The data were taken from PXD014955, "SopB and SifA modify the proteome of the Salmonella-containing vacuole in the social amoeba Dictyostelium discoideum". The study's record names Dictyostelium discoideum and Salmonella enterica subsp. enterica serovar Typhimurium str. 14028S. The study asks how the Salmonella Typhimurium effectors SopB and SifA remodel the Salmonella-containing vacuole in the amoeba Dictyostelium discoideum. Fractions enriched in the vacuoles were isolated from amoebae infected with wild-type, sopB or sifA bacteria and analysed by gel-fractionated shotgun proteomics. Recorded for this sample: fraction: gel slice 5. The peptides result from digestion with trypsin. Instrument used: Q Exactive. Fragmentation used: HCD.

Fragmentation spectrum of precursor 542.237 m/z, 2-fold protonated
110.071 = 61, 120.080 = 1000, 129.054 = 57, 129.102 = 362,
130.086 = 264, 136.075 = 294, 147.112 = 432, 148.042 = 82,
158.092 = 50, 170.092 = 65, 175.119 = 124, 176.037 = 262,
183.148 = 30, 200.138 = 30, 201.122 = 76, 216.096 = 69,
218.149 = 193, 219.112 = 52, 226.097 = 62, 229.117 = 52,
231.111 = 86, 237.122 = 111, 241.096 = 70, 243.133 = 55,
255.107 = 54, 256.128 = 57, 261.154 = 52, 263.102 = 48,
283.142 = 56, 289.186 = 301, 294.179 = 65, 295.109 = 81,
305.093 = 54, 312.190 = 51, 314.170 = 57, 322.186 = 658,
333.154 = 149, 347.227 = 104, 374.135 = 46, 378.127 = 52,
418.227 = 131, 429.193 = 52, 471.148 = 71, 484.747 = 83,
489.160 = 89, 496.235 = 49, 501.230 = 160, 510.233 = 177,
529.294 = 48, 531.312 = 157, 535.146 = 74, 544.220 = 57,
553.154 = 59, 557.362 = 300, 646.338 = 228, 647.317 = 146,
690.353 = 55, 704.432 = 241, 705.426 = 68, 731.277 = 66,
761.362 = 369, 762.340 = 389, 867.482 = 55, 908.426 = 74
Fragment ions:
- y1 +K, 147.11
- y2 +A, 218.15
- y3 +A, 289.19
- y4 +E, 418.23
- y5 +L, 531.31
- y6 +D, 646.34
- y7 +D, 761.36
- y8 +F, 908.43
- b1 +[Formyl]-M[Oxidation], 176.04
- b4 +FDD, 553.15
- y1-H2O, 129.10
- y1-NH3, 130.09
- y2-H2O, 200.14
- y2-NH3, 201.12
- b2-H2O, 305.09
- b3-CH4SO, 374.14
- b4-CH4SO, 489.16
- b4-H2O, 535.15
- a1, 148.04
- a2, 295.11
- prec-CH4SO++, 510.23
- internal-DL, 229.12
- internal-LE, 243.13
- internal-FD, 263.10
- internal-LEA, 314.17
- internal-FDD, 378.13
- internal-DLEA, 429.19
- imm. F, 120.08
Peptide: [Formyl]-M[Oxidation]FDDLEAAK
Posterior probability: 90%
Formula: C46H70N10O18S | Bonds covered: 8 of 8 | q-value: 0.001 | Source protein: Calreticulin (crtA, Q23858) | Location: 358-366 | Neutral mass: 1082.459 Da | Stretches of unproven order: none